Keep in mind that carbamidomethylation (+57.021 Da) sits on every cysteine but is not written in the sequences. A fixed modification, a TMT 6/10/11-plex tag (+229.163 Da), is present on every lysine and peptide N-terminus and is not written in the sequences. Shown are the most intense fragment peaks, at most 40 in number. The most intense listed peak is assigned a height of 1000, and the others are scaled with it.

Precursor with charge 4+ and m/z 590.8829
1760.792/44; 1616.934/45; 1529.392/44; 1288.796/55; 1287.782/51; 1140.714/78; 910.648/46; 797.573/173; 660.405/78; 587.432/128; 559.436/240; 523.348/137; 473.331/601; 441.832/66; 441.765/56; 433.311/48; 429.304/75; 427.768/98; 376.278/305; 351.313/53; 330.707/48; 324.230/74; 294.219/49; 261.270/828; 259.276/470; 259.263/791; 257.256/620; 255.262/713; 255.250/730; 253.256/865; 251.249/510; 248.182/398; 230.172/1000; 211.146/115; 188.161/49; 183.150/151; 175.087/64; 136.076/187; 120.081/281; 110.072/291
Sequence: KPLLYFFYKPK
Chance of being right: 99%
Elemental formula: C108[13C]16H190N18[15N]4O22 | Precursor error: +7.7 ppm | Intensity explained: 31% | Backbone bonds with an ion: 7 of 10 | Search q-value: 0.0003
What each peak is:
ion	m/z
immonium F	120.081
immonium Y	136.076
intact tag	230.172
b1^2	294.219
internal-PLL	324.230
y1	376.278
y2	473.331
a1	559.436
b1	587.432
b3	797.573
b4	910.648
y5	1140.714
y6	1287.782
y6 M+1	1288.796

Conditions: The sample analysed here came from Mytilus galloprovincialis. Sample details: material: oocytes; multiplexed conditions: seawater control, DMSO 1.5 M, ethylene glycol 1.5 M, each cryoprotectant with flash freezing or monitored slow freezing; fraction: 8. Proteolysis: trypsin. Note that the instrument was LTQ Orbitrap Elite.